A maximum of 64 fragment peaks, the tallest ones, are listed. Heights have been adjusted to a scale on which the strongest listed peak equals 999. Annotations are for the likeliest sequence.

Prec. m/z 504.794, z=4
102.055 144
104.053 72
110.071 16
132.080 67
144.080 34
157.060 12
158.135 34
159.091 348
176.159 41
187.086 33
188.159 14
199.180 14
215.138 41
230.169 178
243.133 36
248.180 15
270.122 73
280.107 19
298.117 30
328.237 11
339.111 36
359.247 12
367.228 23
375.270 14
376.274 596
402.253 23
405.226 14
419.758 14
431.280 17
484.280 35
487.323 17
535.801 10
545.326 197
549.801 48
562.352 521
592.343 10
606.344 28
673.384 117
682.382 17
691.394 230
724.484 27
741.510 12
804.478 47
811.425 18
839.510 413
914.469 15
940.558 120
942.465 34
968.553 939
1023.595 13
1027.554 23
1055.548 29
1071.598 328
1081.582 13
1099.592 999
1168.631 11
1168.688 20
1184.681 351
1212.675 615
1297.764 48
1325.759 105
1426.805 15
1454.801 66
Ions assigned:
376.27: y1 +K[+229.1629]
562.35: y2 +W
691.39: y3 +E
804.48: y4 +L
367.23: b1 +[+229.1629]-H
724.48: b2 +K[+229.1629]
839.51: b3 +D
968.55: b4 +E
1099.59: b5 +M
1212.68: b6 +L
1325.76: b7 +L
1454.80: b8 +E
359.25: y1-NH3
545.33: y2-NH3
673.38: y3-H2O
1081.58: b5-H2O
940.56: a4
1071.60: a5
1184.68: a6
1297.76: a7
1426.81: a8
215.14: int(LE-CO)
243.13: int(LE)
102.06: imm E
104.05: imm M
110.07: imm H
159.09: imm W
230.17: tag ion
Sequences that fit:
* [+229.1629]-HK[+229.1629]DEMLLEWK[+229.1629] (almost certain)
Modifications: a TMT 6/10/11-plex tag on the N-terminus, a TMT 6/10/11-plex tag on K2 and a TMT 6/10/11-plex tag on K10
Elemental formula: C84[13C]12H153N18[15N]3O23S
Calculated mass: 2015.1483 Da
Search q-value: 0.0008

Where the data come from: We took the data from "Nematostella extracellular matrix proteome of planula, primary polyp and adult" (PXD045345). The sample was prepared from Nematostella vectensis. Sample details: material: decellularized mesoglea (extracellular matrix). Peptides were generated by digestion with trypsin. Spectra from Q Exactive.